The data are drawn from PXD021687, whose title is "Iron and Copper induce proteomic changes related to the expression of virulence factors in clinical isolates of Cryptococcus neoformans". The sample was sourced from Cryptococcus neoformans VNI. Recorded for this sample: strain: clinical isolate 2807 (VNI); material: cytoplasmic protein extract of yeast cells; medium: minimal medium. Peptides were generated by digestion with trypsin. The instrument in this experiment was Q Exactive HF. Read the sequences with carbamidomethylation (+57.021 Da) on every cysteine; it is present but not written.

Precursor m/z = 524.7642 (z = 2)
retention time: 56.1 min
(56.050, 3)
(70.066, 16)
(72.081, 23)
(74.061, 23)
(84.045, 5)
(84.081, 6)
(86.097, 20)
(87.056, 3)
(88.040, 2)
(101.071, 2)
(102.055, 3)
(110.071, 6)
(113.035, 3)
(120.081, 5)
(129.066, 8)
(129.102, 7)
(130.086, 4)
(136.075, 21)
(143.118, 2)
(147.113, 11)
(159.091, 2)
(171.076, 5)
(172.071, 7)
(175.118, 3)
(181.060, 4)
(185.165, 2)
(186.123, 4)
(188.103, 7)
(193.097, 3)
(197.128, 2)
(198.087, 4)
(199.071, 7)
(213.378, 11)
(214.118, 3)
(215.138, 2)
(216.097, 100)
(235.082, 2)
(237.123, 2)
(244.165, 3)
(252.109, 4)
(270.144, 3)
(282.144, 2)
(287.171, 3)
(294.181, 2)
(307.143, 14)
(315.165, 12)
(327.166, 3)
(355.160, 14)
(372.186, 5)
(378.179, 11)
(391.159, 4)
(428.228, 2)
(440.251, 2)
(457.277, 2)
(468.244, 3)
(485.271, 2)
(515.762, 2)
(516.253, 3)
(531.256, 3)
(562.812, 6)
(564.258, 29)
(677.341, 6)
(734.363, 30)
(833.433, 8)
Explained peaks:
b2: 216.097
y6: 734.363
y4: 564.258
a1: 74.061
imm. V: 72.081
imm. L/I: 86.097
b4-NH3: 355.160
y2: 307.143
b3: 315.165
y3: 378.179
y1: 147.113
y7: 833.433
b2-NH3: 199.071
y1-H2O: 129.102
a2: 188.103
imm. K-NH3: 84.081
y5: 677.341
b4: 372.186
y1-NH3: 130.086
int NV-CO: 186.123
b2-H2O: 198.087
a3: 287.171
b5-NH3: 468.244
int NV: 214.118
precursor-NH3++: 516.253
imm. N: 87.056
a5: 457.277
int GIWA: 428.228
b5: 485.271
imm. W: 159.091
precursor-H2O++: 515.762
Candidates:
- TNVGIWACK (prob. 0.99)
Matched intensity: 71%
Backbone bonds with an ion: 7 of 8
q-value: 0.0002
Source protein: Large subunit ribosomal protein L37a (CNAG_04011, J9VJC5)
Position in protein: 50-58
Residues whose order the peaks leave open: T1-N2